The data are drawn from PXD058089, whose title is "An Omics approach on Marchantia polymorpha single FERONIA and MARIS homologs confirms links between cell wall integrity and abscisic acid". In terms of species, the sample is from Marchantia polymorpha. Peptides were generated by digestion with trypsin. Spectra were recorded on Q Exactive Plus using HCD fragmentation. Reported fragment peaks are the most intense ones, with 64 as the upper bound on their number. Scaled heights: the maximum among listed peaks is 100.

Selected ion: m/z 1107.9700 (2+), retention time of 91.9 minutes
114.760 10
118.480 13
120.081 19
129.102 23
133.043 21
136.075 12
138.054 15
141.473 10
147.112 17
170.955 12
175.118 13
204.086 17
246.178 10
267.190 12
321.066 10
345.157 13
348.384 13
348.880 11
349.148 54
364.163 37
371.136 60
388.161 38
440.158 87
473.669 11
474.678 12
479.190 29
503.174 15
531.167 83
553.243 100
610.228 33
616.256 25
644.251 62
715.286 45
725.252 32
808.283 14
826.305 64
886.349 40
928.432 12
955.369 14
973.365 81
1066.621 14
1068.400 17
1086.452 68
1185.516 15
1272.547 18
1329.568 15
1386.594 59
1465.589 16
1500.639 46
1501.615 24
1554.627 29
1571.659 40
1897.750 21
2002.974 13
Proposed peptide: (pyro)-QVC(cam)C(cam)IANGGSVLFTDMDGC(cam)K
Reliability: very high
Formula: C90H143N25O32S4
Mass error: +1.8 ppm
Intensity explained: 64%
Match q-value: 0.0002
From protein: Uncharacterized protein (AXG93_2193s1040, A0A176VRI4)
Organism: Marchantia polymorpha
Observed mass: 2213.925 Da
Order taken from the database: Q1-C3, G18-C19
Marked peaks: immonium F at 120.081 | y1-H2O at 129.102 | immonium C(cam) at 133.043 | y1 at 147.112 | internal C(cam)C(cam) at 321.066 | internal C(cam)IA at 345.157 | y3 at 364.163 | b3 at 371.136 | y4 at 479.190 | a4 at 503.174 | b4 at 531.167 | y5 at 610.228 | a5 at 616.256 | b5 at 644.251 | b6 at 715.286 | y6 at 725.252 | y7-H2O at 808.283 | y7 at 826.305 | b8 at 886.349 | y8-H2O at 955.369 | y8 at 973.365 | y9 at 1086.452 | y10 at 1185.516 | y11 at 1272.547 | y12 at 1329.568 | y13 at 1386.594 | y14 at 1500.639 | y15-NH3 at 1554.627 | y15 at 1571.659